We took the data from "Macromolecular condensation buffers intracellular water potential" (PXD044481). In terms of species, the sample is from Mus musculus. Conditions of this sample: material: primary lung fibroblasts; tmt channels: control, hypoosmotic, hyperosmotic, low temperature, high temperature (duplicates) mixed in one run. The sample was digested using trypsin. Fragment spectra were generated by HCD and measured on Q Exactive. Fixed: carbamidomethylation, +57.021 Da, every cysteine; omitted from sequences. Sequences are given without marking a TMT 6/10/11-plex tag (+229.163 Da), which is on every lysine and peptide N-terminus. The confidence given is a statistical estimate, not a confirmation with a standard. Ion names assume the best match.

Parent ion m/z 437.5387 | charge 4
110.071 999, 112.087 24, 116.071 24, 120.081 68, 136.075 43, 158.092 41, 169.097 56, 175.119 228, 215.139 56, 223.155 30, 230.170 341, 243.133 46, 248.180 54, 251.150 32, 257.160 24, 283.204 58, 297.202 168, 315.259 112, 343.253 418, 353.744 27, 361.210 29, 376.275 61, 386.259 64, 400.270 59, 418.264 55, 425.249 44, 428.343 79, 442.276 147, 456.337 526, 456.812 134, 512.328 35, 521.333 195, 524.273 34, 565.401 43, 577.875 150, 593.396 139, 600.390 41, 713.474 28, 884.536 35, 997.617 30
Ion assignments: 175.119 -> y1+ +R; 442.276 -> y4+ +PAV; 400.270 -> y5++ +K; 456.812 -> y6++ +I; 521.333 -> y7++ +E; 577.875 -> y8++ +L; 343.253 -> b1+ +L; 456.337 -> b2+ +I; 593.396 -> b3+ +H; 297.202 -> b3++; 353.744 -> b4++ +L; 418.264 -> b5++ +E; 158.092 -> y1-NH3+; 257.160 -> y2-NH3+; 425.249 -> y4-NH3+; 512.328 -> y7-H2O++; 315.259 -> a1+; 428.343 -> a2+; 565.401 -> a3+; 169.097 -> internal PA; 215.139 -> internal LE-CO; 223.155 -> internal IH-CO; 243.133 -> internal LE; 251.150 -> internal IH; 600.390 -> internal EIK; 713.474 -> internal LEIK; 110.071 -> immonium H; 112.087 -> immonium R-NH3; 230.170 -> tag ion
Best hit: LIHLEIKPAVR
Probability: 0.99
Alternative assignments: nothing close
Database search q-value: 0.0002 | From protein: Dual specificity mitogen-activated protein kinase kinase 2 (Map2k2, Q63932) | Precursor neutral mass: 1746.126 Da | Residues the ladder does not order: P8-V10